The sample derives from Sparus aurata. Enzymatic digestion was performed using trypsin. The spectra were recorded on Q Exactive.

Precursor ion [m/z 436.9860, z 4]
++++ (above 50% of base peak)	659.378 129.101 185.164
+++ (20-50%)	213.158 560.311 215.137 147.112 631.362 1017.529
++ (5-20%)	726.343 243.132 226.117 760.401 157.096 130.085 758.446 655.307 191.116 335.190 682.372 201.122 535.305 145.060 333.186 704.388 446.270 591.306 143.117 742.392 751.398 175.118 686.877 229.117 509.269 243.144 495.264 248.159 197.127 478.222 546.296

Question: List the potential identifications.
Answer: SGVELNKPTHFTVSTK 0.99

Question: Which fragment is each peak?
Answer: 129.101 is y1-H2O+ | 147.112 is y1+ | 1017.529 is y9+ | 226.117 is b3-H2O+ | 130.085 is y1-NH3+ | 335.190 is y3+ | 682.372 is y6+ | 535.305 is y5+ | 145.060 is b2+ | 742.392 is y13-H2O++ | 751.398 is y13++ | 686.877 is y12++ | 509.269 is y9++ | 248.159 is y2+

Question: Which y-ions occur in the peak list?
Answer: y1, y2, y3, y5, y6, y9, y12 and y13.

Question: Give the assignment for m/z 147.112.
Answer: Assignment for m/z 147.112: y1+, i.e. the last residue (K), charge 1+.

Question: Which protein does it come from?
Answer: Filamin A (flna, A0A671TIY6), residues 927 to 942.

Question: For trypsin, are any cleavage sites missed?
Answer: Missed sites: 0.